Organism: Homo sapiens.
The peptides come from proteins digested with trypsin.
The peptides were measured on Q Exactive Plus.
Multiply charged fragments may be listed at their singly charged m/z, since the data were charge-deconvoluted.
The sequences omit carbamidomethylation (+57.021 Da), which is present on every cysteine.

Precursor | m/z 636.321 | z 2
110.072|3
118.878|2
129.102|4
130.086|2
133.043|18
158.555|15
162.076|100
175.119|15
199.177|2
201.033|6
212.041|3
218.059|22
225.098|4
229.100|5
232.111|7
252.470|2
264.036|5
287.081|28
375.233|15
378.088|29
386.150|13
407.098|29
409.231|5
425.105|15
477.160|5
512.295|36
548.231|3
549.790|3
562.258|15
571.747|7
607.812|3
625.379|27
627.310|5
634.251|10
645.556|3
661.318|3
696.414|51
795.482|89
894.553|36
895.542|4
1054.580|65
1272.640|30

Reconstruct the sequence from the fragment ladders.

Precursor m/z 636.321, charge 2+, neutral mass 1270.627 Da.

The y ions, taken from the C-terminus, build up from water plus a proton (19.018):
y1 175.119: +156.101 = R
y3 375.233: +200.114 = a mass that would fit L/I + S, or T + V
y4 512.295: +137.062 = H
y5 625.379: +113.084 = L/I
y6 696.414: +71.035 = A
y7 795.482: +99.068 = V
y8 894.553: +99.071 = V
y9 1054.580: +160.027 = C(+57.02)
From the final y ion to the full peptide (MH+): 217.05 = a mass that would fit C(+57.02) + G

Take a proton (1.007) as the start and read the b series from the N-terminus:
b2 218.059: +217.052 = a mass that would fit C(+57.02) + G
b3 378.088: +160.029 = C(+57.02)
b4 477.160: +99.072 = V

So far the sequence reads (217.052 Da)CVVALH(200.114 Da)R, with masses in place of the unread parts. Read L as L or I.

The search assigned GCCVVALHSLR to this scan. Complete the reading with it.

Gap 217.052 -> GC[Carbamidomethyl] (217.052)
Gap 200.114 -> SL (200.116)
Calculated mass 1270.627 Da; observed 1270.627 Da.

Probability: 0.99
Annotated peaks:
m/z 175.12: y1
m/z 375.23: y3
m/z 512.30: y4
m/z 625.38: y5
m/z 696.41: y6
m/z 795.48: y7
m/z 894.55: y8
m/z 1054.58: y9
m/z 607.81: y10 2+
m/z 218.06: b2
m/z 378.09: b3
m/z 477.16: b4
m/z 627.31: prec-H2O 2+
m/z 225.10: int. HS
m/z 110.07: H immonium
m/z 133.04: C(cam) immonium